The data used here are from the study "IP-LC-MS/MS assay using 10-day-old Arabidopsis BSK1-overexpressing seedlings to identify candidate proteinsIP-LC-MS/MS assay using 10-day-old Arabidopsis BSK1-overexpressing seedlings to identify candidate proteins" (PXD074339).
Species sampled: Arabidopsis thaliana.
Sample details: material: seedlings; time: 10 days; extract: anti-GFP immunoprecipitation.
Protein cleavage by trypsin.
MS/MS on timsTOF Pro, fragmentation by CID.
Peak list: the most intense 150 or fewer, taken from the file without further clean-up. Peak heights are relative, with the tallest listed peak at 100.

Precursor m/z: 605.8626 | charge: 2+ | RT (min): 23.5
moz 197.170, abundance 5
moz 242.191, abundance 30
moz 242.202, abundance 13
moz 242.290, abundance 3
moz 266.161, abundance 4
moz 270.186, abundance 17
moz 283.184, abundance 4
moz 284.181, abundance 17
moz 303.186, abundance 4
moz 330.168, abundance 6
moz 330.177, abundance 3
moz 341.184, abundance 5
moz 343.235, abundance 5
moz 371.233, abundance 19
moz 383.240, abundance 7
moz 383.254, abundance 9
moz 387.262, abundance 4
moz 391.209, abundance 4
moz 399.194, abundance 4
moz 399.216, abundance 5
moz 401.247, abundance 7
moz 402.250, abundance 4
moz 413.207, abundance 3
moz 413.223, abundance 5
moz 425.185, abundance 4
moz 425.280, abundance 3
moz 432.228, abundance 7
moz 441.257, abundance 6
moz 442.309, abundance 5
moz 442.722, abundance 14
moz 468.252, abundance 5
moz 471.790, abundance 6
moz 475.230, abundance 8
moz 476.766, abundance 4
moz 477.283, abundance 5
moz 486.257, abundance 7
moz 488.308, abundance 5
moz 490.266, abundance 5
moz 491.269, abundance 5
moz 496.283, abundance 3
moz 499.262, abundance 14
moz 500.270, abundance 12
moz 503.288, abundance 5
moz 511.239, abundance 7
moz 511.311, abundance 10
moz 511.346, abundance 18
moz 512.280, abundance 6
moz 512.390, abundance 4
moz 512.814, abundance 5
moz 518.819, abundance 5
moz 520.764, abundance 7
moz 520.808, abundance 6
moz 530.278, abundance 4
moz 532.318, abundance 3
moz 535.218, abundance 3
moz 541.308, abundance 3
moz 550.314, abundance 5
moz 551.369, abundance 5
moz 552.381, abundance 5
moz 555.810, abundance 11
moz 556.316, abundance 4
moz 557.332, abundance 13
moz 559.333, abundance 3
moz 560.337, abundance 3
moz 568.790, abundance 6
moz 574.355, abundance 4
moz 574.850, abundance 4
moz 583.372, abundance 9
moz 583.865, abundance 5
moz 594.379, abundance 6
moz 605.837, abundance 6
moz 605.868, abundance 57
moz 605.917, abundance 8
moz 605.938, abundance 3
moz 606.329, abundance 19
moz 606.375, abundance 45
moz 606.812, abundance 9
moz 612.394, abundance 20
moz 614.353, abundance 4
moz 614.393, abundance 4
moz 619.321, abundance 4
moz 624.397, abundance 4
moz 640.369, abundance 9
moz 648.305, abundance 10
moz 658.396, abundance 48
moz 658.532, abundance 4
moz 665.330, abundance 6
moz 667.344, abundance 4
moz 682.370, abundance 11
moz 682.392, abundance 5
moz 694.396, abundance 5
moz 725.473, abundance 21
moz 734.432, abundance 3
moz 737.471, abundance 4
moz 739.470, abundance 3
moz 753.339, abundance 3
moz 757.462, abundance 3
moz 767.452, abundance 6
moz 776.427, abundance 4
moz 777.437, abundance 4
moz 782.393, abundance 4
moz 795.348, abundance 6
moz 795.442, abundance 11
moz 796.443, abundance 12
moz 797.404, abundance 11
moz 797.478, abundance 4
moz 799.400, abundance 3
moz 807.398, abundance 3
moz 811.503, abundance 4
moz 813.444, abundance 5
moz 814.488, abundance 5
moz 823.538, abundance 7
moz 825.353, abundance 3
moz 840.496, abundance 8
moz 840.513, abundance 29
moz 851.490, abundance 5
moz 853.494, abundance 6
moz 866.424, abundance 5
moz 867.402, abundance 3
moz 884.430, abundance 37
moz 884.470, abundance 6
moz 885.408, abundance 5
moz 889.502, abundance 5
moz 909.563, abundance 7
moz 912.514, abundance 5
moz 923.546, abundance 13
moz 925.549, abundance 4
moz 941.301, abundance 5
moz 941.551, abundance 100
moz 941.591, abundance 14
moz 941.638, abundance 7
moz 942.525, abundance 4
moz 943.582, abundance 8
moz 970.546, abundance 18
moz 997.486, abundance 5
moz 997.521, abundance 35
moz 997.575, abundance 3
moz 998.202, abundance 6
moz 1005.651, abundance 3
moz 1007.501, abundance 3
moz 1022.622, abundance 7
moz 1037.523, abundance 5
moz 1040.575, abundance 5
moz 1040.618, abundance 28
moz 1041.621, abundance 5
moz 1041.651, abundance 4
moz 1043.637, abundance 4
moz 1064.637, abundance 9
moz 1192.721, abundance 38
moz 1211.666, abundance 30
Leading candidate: (cam)-LVTDLTKVHK - 0.80
Measured neutral mass: 1209.711 Da
Fragment ions:
383.240,y3 +VHK
511.346,y4 +K
612.394,y5 +T
725.473,y6 +L
840.496,y7 +D
941.551,y8 +T
1040.618,y9 +V
520.808,y9++
270.186,b2 +(cam)-LV
371.233,b3 +T
486.257,b4 +D
1064.637,b9
266.161,y2-H2O
594.379,y5-H2O
923.546,y8-H2O
1022.622,y9-H2O
468.252,b4-H2O
682.370,b6-H2O
909.563,b8-H2O
242.191,a2
343.235,a3
605.868,p++
330.168,internal TDL
442.309,internal LTKV
1041.621,y9 iso1